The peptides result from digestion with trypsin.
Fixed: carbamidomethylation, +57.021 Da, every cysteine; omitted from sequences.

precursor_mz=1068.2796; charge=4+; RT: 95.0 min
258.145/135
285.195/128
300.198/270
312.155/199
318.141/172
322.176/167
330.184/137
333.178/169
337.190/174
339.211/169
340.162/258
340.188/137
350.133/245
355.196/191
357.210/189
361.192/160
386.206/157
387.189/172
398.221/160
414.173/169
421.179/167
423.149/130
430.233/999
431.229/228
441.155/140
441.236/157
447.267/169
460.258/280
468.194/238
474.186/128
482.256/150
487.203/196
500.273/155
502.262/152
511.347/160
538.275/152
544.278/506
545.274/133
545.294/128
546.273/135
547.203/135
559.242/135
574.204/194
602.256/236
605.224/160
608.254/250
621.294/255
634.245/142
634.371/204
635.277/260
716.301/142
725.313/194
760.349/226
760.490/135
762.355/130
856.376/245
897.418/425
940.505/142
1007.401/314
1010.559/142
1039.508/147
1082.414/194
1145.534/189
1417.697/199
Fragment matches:
y3 +GEK	333.178
y4 +P	430.233
y5 +N	544.278
y7 +TD	760.349
y8 +H	897.418
y10 +FT	1145.534
b3 +MKT	361.192
b4 +V	460.258
b8	940.505
y2-H2O	258.145
y11-NH3²⁺	621.294
int(THT)	340.162
int(HDMG)	441.155
int(TVVF)	447.267
int(YHDM)	547.203
Match: MKTVVFAYHDMGCLGIEALLAAGYEISAIFTHTDNPGEK (60%); something unlisted (40%)
Neutral mass: 4269.089 Da